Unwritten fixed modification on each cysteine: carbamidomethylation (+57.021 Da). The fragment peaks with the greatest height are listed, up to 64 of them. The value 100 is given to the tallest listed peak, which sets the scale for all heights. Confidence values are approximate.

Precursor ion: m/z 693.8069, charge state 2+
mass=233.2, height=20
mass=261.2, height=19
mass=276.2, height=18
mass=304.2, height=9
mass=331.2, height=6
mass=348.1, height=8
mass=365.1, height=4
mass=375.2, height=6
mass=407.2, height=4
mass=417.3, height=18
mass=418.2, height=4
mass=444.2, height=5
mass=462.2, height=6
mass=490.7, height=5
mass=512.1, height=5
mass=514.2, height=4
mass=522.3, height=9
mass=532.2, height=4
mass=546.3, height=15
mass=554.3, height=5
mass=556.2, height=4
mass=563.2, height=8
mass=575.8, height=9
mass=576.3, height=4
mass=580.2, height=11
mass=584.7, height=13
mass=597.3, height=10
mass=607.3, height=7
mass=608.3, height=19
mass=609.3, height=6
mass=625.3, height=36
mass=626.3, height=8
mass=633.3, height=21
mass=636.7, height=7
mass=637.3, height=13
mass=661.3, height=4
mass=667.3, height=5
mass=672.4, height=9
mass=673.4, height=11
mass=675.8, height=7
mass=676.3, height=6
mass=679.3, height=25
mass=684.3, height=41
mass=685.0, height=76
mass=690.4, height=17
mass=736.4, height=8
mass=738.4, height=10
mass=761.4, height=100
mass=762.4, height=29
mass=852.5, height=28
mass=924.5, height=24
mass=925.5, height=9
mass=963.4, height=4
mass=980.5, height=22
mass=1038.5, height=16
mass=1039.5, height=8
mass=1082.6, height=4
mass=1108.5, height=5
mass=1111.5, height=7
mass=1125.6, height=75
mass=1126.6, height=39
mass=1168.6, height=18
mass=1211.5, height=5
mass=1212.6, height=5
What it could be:
* SMGMQNTDFVTR | confident, 99%
PTMs: none
Elemental formula: C56H91N17O20S2
Calculated mass: 1385.6068 Da
Mass error: -5.4 ppm
Explained intensity: 25%
Cleavages seen: 8 of 11
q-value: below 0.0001
Protein: Assimilatory sulfite reductase (ferredoxin) (AB1Y20_008650, A0AB34IV53)
Position in protein: 557-568
Organism: Prymnesium parvum
Neutral mass: 1385.599 Da
Fragment assignments:
mz,ion
375.2,y3
522.3,y4
637.3,y5
738.4,y6
852.5,y7
980.5,y8
490.7,y8++
1168.6,y10
584.7,y10++
407.2,b4
1212.6,b11
963.4,y8-NH3
575.8,y10-H2O++
276.2,b3 or y2
685.0,prec-H2O++

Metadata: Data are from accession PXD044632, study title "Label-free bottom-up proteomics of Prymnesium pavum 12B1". Sample organism: Prymnesium parvum. The sample: strain: 12B1; material: lyophilized cell pellet; extract: tryptic peptides (urea/SDS lysate). The peptides come from proteins digested with trypsin. Acquisition: CID on Orbitrap Fusion. Fragments were measured at unit resolution, so match them within 0.5 m/z.